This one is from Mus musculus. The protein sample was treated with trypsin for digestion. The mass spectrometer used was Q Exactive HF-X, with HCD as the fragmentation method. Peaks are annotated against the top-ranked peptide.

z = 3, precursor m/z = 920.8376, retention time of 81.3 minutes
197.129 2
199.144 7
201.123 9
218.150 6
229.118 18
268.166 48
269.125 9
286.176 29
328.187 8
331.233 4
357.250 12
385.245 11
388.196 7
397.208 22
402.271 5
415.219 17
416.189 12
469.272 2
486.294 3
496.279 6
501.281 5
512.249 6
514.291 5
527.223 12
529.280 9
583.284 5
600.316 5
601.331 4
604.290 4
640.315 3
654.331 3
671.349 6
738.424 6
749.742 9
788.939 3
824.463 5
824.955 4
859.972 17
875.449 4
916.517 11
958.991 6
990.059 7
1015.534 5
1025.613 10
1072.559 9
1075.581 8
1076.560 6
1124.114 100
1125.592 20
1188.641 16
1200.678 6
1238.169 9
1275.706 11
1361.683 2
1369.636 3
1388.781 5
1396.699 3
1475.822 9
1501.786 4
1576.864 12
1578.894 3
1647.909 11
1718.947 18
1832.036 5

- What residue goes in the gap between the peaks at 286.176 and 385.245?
  They sit 99.069 apart, and that matches valine (V) (residue mass 99.068).

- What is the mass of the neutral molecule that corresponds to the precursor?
  First m/z − 1.00728, then × 3: 2759.491 Da.

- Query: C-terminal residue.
  K, that is, lysine.

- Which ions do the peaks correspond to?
  y2 at 218.150 | y3 at 331.233 | y4 at 402.271 | y9 at 1025.613 | y11 at 1275.706 | y12 at 1388.781 | y13 at 1475.822 | y13^2 at 738.424 | y14 at 1576.864 | y14^2 at 788.939 | y15 at 1647.909 | y15^2 at 824.463 | y16 at 1718.947 | y16^2 at 859.972 | y17 at 1832.036 | y17^2 at 916.517 | y18^2 at 990.059 | y20^2 at 1075.581 | y21^2 at 1124.114 | y22^2 at 1188.641 | y23^2 at 1238.169 | b3 at 286.176 | b4 at 385.245 | b5 at 514.291 | y2-NH3 at 201.123 | b3-H2O at 268.166 | b5-H2O at 496.279 | a4 at 357.250 | a5 at 486.294 | int VV at 199.144 | int VE at 229.118 | int PGN at 269.125 | int VVE at 328.187 | int SVVE at 415.219 | int PGNFI at 529.280 | int PGNFIA at 600.316

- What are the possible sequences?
  VSVVEPGNFIAATSLYSPERIQAIAK
How sure: 99%
Lower-ranked matches: none found

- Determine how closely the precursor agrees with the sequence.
  The calculated value is m/z 920.8359, and the resulting error is +1.9 ppm.

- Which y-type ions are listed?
  y2, y3, y4, y9, y11, y12, y13, y14, y15, y16, y17, y18, y20, y21, y22 and y23.